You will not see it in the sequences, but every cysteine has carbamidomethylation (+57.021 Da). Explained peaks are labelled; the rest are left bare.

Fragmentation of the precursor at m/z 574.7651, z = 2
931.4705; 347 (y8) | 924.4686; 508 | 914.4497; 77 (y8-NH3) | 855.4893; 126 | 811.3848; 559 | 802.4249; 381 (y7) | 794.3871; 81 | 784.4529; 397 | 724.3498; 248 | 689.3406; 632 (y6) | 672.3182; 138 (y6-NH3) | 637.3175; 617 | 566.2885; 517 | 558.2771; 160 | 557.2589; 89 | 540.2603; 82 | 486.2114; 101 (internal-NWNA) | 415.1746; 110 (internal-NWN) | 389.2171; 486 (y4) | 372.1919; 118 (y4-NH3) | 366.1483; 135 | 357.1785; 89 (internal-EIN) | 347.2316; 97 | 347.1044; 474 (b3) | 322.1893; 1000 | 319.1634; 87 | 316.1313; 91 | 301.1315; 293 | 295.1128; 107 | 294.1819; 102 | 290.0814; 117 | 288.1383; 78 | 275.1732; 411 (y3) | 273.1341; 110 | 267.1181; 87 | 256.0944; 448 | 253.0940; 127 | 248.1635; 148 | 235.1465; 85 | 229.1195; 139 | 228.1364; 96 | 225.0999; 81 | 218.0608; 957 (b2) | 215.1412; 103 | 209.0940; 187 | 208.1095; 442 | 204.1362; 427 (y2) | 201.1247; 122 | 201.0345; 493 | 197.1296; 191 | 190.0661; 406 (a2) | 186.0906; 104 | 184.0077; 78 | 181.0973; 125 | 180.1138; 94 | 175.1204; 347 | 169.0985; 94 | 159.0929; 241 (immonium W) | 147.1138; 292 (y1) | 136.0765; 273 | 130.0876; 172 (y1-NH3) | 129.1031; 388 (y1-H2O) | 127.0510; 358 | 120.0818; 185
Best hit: GCEINWNAGK
Conf.: 0.99
Elemental formula: C48H73N15O16S; Precursor error: +6.6 ppm; Matched intensity: 38%; Bond coverage: 7 of 9; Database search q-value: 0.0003; Source protein: Nucleosome assembly protein (692892, A0A8R2DN66); Observed mass: 1147.516 Da

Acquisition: The sample derives from Bombyx mori. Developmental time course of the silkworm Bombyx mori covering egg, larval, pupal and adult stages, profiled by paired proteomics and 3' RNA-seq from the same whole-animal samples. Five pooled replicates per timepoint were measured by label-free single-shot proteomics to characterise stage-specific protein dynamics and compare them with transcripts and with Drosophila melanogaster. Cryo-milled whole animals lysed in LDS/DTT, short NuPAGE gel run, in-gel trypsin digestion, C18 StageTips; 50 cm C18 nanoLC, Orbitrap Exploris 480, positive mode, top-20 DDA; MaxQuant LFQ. Experimental condition: material: whole animal; time: egg, freshly laid (white); stage: egg. The digest was prepared with trypsin. Spectra from Orbitrap Exploris 480, fragmentation method HCD.